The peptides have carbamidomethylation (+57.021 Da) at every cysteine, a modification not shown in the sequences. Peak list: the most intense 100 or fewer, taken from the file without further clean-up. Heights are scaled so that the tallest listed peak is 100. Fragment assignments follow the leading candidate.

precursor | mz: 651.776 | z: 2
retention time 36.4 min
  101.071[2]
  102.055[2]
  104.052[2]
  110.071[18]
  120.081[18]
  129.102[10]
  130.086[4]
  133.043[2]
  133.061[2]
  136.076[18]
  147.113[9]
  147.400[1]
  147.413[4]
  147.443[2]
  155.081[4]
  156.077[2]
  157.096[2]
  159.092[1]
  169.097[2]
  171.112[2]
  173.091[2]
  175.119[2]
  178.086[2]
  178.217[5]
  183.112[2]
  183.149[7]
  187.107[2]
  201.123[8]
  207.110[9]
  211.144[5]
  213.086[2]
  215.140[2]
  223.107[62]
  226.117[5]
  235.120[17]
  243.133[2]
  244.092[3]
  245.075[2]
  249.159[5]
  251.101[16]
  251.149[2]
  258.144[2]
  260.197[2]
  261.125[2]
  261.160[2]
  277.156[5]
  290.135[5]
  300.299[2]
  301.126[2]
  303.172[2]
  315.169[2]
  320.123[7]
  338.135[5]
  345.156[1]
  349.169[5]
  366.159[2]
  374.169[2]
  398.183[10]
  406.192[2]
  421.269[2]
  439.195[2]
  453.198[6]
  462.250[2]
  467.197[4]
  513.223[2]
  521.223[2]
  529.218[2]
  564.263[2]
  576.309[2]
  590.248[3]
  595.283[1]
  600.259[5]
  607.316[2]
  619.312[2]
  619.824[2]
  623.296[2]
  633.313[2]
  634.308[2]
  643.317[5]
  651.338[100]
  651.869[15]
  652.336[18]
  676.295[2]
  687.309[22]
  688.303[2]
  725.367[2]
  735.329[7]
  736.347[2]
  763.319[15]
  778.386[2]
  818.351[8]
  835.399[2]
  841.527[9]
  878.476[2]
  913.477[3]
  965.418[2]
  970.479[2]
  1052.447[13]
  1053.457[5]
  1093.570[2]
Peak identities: y3 = 290.135, y4 = 453.198, y6 = 687.309, y7 = 818.351, y8 = 965.418, y9 = 1052.447, b2 = 251.101, b3 = 338.135, b3-H2O = 320.123, b4-H2O = 467.197, a2 = 223.107, internal-PH = 235.120, internal-YP = 261.125, internal-HY = 301.126, internal-MPH = 366.159, internal-PHY = 398.183, internal-FMPH = 513.223, internal-YSFM = 529.218, M immonium = 104.052, H immonium = 110.071, F immonium = 120.081, Y immonium = 136.076, y6 iso1 = 688.303, y9 iso1 = 1053.457
Suggested sequence: SYSFMPHYPSS [0.99]
Modified residues: none
Monoisotopic mass: 1301.5387 Da
Cleavages seen: 6 of 10
Order not fixed by the main ion series: S1-Y2, P6-H7, P9-S11

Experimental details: Sample conditions: run type: standard; material: synthetic tryptic peptide pool. Instrument: Orbitrap Fusion ETD; fragmentation: HCD. Sample: chemically synthesised peptides.